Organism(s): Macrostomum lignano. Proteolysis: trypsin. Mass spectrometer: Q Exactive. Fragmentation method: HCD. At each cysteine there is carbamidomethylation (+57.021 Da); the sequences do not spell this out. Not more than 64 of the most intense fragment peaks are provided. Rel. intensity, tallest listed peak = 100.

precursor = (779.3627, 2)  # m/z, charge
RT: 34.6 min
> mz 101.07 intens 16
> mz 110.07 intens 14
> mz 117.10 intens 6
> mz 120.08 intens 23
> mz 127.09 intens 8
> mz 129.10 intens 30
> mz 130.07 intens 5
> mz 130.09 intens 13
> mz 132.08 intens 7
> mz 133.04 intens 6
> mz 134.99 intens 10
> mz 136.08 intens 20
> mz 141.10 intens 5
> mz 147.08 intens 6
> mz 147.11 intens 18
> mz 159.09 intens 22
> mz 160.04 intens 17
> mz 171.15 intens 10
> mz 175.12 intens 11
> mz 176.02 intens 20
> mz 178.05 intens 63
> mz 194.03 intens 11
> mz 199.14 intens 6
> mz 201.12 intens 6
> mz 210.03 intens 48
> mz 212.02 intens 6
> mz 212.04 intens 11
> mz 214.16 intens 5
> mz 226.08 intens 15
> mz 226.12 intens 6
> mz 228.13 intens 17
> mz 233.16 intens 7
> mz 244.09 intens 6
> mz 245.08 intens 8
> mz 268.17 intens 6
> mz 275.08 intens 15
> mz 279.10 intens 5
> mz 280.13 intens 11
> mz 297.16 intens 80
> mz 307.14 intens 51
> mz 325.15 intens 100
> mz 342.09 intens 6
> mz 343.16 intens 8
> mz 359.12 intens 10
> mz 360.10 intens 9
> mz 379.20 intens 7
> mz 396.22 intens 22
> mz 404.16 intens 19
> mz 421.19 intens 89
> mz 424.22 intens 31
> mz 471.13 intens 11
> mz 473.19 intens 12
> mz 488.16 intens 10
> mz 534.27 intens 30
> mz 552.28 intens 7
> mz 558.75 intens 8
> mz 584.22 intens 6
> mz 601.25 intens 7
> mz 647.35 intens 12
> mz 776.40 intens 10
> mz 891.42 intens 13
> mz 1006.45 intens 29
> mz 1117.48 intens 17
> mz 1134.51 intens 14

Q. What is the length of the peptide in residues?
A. It has 13 residues.

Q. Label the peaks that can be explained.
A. 147.11 is y_1 | 307.14 is y_2 | 421.19 is y_3 | 534.27 is y_4 | 647.35 is y_5 | 776.40 is y_6 | 891.42 is y_7 | 1006.45 is y_8 | 1134.51 is y_9 | 226.08 is b_2 | 325.15 is b_3 | 424.22 is b_4 | 552.28 is b_5 | 129.10 is y_1-H2O | 130.09 is y_1-NH3 | 404.16 is y_3-NH3 | 1117.48 is y_9-NH3 | 558.75 is y_9-H2O^2+ | 297.16 is a_3 | 396.22 is a_4 | 171.15 is internal-VV-CO | 199.14 is internal-VV | 228.13 is internal-VQ | 244.09 is internal-QD | 245.08 is internal-DE | 275.08 is internal-NC | 342.09 is internal-DDE-H2O | 343.16 is internal-VQD | 359.12 is internal-QDD | 360.10 is internal-DDE | 473.19 is internal-DDEL | 488.16 is internal-QDDE | 101.07 is immonium Q | 133.04 is immonium C(cam)

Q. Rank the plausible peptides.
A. {"[Gln->pyro-Glu]-QNVVQDDELINCK": 0.99}